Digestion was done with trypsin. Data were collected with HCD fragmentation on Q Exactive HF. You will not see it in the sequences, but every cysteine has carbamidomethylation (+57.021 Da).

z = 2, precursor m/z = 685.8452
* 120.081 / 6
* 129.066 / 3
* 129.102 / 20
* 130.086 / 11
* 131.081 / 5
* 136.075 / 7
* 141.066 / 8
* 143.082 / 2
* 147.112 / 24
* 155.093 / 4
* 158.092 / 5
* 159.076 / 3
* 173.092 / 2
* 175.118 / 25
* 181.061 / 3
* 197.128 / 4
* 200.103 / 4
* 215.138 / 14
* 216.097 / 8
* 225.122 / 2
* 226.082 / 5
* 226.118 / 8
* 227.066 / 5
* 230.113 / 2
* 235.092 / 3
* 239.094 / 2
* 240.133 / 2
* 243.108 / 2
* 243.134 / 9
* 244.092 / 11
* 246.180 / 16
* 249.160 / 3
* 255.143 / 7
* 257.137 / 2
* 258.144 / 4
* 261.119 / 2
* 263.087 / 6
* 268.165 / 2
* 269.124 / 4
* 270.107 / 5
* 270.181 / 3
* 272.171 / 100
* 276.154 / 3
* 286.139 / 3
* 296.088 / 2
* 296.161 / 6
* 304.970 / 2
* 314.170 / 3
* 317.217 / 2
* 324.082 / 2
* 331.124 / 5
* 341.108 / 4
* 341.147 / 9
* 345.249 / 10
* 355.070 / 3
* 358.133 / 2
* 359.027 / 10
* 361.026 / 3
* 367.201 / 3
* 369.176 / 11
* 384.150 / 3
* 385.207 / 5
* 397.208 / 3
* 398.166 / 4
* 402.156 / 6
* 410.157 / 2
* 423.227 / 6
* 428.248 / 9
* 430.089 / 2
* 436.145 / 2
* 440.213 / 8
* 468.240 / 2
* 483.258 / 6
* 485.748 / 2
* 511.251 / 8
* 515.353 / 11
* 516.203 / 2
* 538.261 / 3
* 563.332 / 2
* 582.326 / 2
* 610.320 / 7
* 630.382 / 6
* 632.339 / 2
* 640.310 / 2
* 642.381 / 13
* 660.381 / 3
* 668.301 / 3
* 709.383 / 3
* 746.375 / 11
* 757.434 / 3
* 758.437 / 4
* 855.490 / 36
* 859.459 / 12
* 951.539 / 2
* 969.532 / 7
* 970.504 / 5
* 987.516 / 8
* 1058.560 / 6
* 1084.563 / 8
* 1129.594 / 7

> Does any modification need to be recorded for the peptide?
Modifications to report: none.

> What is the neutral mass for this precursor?
1369.676 Da, from (m/z − 1.00728) × 2.

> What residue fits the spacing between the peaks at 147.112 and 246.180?
It works out to 99.068, which fits valine (V) (residue mass 99.068).

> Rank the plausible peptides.
ASQDNPQDGIVVK
Probability correct: 99%
Competing matches: nothing close

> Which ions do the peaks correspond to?
y1 +K (147.112); y2 +V (246.180); y3 +V (345.249); y5 +GI (515.353); y6 +D (630.382); y7 +Q (758.437); y8 +P (855.490); y8++ (428.248); y9 +N (969.532); y10 +D (1084.563); b2 +AS (159.076); b4 +QD (402.156); b5 +N (516.203); y1-H2O (129.102); y1-NH3 (130.086); b2-H2O (141.066); b3-H2O (269.124); b3-NH3 (270.107); b4-H2O (384.150); a2 (131.081); internal GIV (270.181); internal DGI (286.139); internal SQD (331.124); internal PQD (341.147); internal QDN (358.133); internal DGIV (385.207); internal PQDG (398.166); internal PQDGI (511.251); internal PQDGIV (610.320)

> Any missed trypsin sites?
The peptide contains none.

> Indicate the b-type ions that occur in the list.
b2, b4 and b5.

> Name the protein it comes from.
Serine-protein kinase ATM (Atm, Q62388), residues 1640 to 1652.